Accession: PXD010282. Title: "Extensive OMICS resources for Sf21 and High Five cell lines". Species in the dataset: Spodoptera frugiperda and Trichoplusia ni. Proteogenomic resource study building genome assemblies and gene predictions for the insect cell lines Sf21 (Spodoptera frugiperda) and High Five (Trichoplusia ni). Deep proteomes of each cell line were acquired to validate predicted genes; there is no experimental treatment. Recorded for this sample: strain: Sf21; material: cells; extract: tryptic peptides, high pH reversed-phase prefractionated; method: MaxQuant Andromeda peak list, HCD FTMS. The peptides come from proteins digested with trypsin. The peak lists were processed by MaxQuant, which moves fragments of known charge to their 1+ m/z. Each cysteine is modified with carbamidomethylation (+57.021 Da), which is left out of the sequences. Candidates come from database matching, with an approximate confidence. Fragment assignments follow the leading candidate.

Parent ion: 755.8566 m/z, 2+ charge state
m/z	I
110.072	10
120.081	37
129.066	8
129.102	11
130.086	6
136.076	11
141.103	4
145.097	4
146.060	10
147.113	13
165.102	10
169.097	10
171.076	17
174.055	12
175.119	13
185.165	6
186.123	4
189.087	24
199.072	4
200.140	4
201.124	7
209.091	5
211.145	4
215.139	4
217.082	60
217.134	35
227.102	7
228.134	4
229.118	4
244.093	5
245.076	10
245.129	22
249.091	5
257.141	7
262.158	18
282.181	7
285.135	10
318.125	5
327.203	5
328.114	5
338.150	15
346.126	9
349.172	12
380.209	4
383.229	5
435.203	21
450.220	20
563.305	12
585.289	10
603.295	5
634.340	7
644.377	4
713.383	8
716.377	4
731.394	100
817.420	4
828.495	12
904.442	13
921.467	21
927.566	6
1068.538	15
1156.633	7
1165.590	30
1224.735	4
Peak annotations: 147.113 -> y1, 349.172 -> y3, 450.220 -> y4, 563.305 -> y5, 634.340 -> y6, 731.394 -> y7, 921.467 -> y8, 1068.538 -> y9, 1165.590 -> y10, 217.082 -> b2, 346.126 -> b3, 129.102 -> y1-H2O, 130.086 -> y1-NH3, 713.383 -> y7-H2O, 904.442 -> y8-NH3, 199.072 -> b2-H2O, 328.114 -> b3-H2O, 189.087 -> a2, 141.103 -> internal-PA-CO, 169.097 -> internal-PA, 209.091 -> internal-EP-H2O, 215.139 -> internal-LT, 217.134 -> internal-PF-CO, 227.102 -> internal-EP, 245.076 -> internal-DE, 245.129 -> internal-PF, 282.181 -> internal-PAL, 338.150 -> internal-FW(+3.99), 383.229 -> internal-PALT, 435.203 -> internal-PFW(+3.99), 585.289 -> internal-PALTSD, 603.295 -> internal-PFW(+3.99)PA, 716.377 -> internal-PFW(+3.99)PAL, 120.081 -> immonium F
Leading candidate: TDEPFW(+3.99)PALTSDK
Confidence in the match: 90%
Modified residues: oxidation to kynurenine on W6 | Chemical formula: C68H99N15O24 | Mass error: -0.1 ppm | Explained intensity: 72% | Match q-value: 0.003 | Protein's organism: Spodoptera frugiperda